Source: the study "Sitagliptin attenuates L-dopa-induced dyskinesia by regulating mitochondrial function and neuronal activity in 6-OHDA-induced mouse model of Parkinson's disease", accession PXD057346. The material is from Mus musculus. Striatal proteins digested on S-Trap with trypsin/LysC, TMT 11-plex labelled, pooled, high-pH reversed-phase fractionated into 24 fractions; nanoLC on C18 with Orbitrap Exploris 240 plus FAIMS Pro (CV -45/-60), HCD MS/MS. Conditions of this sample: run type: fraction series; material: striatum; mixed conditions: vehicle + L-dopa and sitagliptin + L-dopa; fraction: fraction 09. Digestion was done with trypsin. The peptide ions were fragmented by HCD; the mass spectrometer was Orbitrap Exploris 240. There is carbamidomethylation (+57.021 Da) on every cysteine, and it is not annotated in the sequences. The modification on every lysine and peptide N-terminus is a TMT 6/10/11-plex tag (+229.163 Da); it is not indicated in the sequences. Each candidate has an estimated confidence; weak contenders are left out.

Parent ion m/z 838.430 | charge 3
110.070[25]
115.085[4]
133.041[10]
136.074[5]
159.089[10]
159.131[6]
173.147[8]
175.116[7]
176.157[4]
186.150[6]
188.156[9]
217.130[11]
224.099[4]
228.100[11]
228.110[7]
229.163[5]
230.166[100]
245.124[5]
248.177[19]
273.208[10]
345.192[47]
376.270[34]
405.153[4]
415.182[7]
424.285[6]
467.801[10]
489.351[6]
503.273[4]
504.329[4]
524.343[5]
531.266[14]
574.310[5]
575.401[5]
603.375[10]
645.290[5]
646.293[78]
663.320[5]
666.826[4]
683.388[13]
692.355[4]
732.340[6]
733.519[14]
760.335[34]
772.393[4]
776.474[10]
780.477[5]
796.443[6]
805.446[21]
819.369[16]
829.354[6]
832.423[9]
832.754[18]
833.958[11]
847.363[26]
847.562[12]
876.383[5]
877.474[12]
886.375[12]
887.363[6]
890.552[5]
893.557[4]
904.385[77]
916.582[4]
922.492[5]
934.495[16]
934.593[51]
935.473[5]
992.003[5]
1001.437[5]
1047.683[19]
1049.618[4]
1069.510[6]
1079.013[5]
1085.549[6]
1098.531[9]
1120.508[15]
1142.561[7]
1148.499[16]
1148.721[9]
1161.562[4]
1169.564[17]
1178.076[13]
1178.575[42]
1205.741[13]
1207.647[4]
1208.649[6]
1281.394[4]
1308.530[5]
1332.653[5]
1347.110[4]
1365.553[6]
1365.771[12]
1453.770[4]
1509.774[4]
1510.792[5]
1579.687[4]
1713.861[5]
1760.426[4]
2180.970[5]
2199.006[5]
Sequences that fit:
* DWDNSGPFCGTISNKK (near certain)
Formula: C102[13C]12H176N25[15N]3O33S | Explained intensity: 69% | Protein: Protein PALS2 (Pals2, Q9JLB0) | Protein positions: 303-318 | Taxon: Mus musculus | Measured neutral mass: 2512.268 Da | Order not fixed by the main ion series: none
Annotation:
- 133.041: imm C(cam)
- 159.089: imm W
- 217.130: int(PF-CO)
- 230.166: whole tag
- 245.124: int(PF)
- 345.192: b1
- 376.270: y1
- 405.153: int(PFC)
- 424.285: y3^2+
- 467.801: y4^2+
- 503.273: a2
- 524.343: y5^2+
- 531.266: b2
- 603.375: y7^2+
- 646.293: b3
- 683.388: y8^2+
- 732.340: a4
- 733.519: y2
- 760.335: b4
- 796.443: y10-H2O^2+
- 805.446: y10^2+
- 819.369: a5
- 829.354: b5-H2O
- 832.423: prec-H2O^3+
- 832.754: prec-NH3^3+
- 833.958: y11^2+
- 847.363: b5
- 847.562: y3
- 877.474: y12^2+
- 886.375: b6-H2O
- 887.363: b6-NH3
- 904.385: b6
- 916.582: y4-H2O
- 934.495: y13^2+
- 934.593: y4
- 992.003: y14^2+
- 1001.437: b7
- 1047.683: y5
- 1069.510: b15^2+
- 1120.508: a8
- 1148.499: b8
- 1148.721: y6
- 1205.741: y7
- 1308.530: b9
- 1365.553: b10
- 1365.771: y8
- 1579.687: b12